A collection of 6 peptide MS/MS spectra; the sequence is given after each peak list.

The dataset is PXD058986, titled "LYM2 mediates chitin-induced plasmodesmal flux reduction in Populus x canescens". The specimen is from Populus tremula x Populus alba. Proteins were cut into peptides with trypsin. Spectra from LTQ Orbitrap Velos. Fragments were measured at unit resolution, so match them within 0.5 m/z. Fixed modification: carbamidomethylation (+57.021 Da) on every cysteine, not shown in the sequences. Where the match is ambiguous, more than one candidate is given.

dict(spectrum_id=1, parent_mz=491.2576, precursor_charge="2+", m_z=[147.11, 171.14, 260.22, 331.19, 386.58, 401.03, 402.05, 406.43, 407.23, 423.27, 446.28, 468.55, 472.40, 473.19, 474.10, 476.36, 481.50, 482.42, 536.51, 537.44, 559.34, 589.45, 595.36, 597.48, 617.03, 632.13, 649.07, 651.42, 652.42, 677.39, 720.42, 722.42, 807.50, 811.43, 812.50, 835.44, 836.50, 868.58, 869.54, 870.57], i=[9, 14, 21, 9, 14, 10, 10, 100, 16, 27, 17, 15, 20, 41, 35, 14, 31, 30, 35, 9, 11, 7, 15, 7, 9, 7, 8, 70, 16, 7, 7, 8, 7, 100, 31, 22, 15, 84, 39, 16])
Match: LGCDLYLK
Assignment confidence: 99%
Identified fragments: y1 at 147.11 | b2 at 171.14 | y2 at 260.22 | b3 at 331.19 | y6²⁺ at 406.43 | y3 at 423.27 | b4 at 446.28 | y4 at 536.51 | y4 M+1 at 537.44 | b5 at 559.34 | y5 at 651.42 | y5 M+1 at 652.42 | b6 at 722.42 | a7 at 807.50 | y6 at 811.43 | y6 M+1 at 812.50 | b7 at 835.44 | b7 M+1 at 836.50 | y7 at 868.58 | y7 M+1 at 869.54

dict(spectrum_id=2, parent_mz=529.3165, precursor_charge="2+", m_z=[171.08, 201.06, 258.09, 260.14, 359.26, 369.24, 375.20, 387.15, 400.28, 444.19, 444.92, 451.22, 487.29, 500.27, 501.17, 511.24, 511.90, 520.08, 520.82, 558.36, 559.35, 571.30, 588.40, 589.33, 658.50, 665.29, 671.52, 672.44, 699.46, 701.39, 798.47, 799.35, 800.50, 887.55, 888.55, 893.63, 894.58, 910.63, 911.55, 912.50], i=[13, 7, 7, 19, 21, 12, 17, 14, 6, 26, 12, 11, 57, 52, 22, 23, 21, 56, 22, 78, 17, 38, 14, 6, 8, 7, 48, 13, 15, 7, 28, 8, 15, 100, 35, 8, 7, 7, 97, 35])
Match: GISEIAQVLK
Assignment confidence: 99%
Identified fragments: b2 at 171.08 | b3 at 258.09 | y2 at 260.14 | y3 at 359.26 | b4-H2O at 369.24 | b4 at 387.15 | y8²⁺ at 444.19 | y4 at 487.29 | b5 at 500.27 | b5 M+1 at 501.17 | parent-H2O²⁺ at 520.08 | y5 at 558.36 | y5 M+1 at 559.35 | b6 at 571.30 | y6 at 671.52 | y6 M+1 at 672.44 | b7 at 699.46 | b8 at 798.47 | b8 M+1 at 799.35 | y7 at 800.50 | y8 at 887.55 | y8 M+1 at 888.55 | b9 at 911.55 | b9 M+1 at 912.50

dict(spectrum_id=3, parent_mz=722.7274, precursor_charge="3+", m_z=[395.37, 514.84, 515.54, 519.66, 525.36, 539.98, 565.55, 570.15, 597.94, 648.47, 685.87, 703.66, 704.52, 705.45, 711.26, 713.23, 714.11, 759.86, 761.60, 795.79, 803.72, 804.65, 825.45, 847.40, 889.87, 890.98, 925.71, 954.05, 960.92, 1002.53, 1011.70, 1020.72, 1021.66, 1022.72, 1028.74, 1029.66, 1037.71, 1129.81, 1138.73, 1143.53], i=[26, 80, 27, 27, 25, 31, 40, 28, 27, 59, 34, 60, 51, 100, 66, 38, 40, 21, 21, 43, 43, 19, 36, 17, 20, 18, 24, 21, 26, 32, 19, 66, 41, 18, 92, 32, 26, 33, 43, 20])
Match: ELVNSPANVLTPAVLAEEATK
Assignment confidence: 90%
Identified fragments: y10²⁺ at 514.84 | b10²⁺ at 519.66 | b5-H2O at 525.36 | y11²⁺ at 565.55 | b11²⁺ at 570.15 | y6 at 648.47 | b14²⁺ at 703.66 | b15²⁺ at 759.86 | y7 at 761.60 | b16²⁺ at 795.79 | b8 at 825.45 | y10-NH3 at 1011.70 | y10 at 1028.74 | y10 M+1 at 1029.66 | b10 at 1037.71 | y11 at 1129.81 | b11 at 1138.73

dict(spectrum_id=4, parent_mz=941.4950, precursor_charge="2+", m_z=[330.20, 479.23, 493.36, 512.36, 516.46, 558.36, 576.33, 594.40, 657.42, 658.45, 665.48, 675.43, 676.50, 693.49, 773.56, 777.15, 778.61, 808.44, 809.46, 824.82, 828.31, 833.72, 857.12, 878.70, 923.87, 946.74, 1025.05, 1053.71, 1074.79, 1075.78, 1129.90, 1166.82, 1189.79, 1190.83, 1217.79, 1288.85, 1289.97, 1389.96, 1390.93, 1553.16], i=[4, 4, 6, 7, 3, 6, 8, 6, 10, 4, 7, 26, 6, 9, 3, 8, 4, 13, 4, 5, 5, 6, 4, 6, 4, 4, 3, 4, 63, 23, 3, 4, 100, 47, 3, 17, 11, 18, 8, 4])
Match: SEIYTVDPVNVEYILK
Assignment confidence: 99%
Identified fragments: b3 at 330.20 | b4 at 493.36 | b5-H2O at 576.33 | b5 at 594.40 | b6-H2O at 675.43 | b6-H2O M+1 at 676.50 | b6 at 693.49 | y13²⁺ at 777.15 | b7 at 808.44 | b7 M+1 at 809.46 | y14²⁺ at 833.72 | y7 at 878.70 | y9 at 1074.79 | y9 M+1 at 1075.78 | y10 at 1189.79 | y10 M+1 at 1190.83 | b11 at 1217.79 | y11 at 1288.85 | y11 M+1 at 1289.97 | y12 at 1389.96 | y12 M+1 at 1390.93

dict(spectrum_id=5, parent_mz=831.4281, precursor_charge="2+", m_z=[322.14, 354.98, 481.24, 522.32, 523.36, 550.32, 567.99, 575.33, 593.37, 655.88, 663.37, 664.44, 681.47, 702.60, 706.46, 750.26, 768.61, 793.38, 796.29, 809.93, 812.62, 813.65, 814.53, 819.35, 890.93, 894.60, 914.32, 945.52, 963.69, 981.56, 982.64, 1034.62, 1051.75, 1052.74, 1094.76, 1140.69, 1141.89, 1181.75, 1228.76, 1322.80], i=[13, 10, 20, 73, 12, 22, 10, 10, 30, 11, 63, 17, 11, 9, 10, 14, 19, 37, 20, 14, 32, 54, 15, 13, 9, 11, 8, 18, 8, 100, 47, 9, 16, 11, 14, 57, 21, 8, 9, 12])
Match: [-17.0265]-QQLQSISTSLASLM[+15.9949]R
Assignment confidence: 99%
Identified fragments: y2 at 322.14 | b4 at 481.24 | y4 at 522.32 | y4 M+1 at 523.36 | b5-H2O at 550.32 | y5-H2O at 575.33 | y5 at 593.37 | b6-H2O at 663.37 | b6 at 681.47 | y6 at 706.46 | b7 at 768.61 | y7 at 793.38 | y8 at 894.60 | y9-H2O at 963.69 | y9 at 981.56 | y9 M+1 at 982.64 | y10 at 1094.76 | b11 at 1140.69 | y11 at 1181.75 | b13-H2O at 1322.80

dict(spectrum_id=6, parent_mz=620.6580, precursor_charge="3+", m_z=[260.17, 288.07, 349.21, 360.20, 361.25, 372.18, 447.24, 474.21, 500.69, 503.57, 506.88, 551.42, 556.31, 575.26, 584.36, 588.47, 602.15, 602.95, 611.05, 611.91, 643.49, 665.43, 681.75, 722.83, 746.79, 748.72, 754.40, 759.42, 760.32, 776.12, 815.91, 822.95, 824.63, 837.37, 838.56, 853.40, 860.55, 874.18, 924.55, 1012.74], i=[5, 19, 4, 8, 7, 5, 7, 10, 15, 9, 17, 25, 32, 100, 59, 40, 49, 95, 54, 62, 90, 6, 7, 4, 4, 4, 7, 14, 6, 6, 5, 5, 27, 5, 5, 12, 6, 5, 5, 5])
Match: LVERPQNYTLAPESSR
Assignment confidence: 99%
Identified fragments: y5²⁺ at 288.07 | y3 at 349.21 | b8²⁺ at 500.69 | y9-H2O²⁺ or y9-NH3²⁺ at 503.57 | y13³⁺ at 506.88 | b9²⁺ at 551.42 | y5 at 575.26 | b11²⁺ at 643.49 | y12²⁺ at 681.75 | y7 at 759.42 | y7 M+1 at 760.32 | y14²⁺ at 824.63 | b7 at 837.37 | y8 at 860.55 | y15²⁺ at 874.18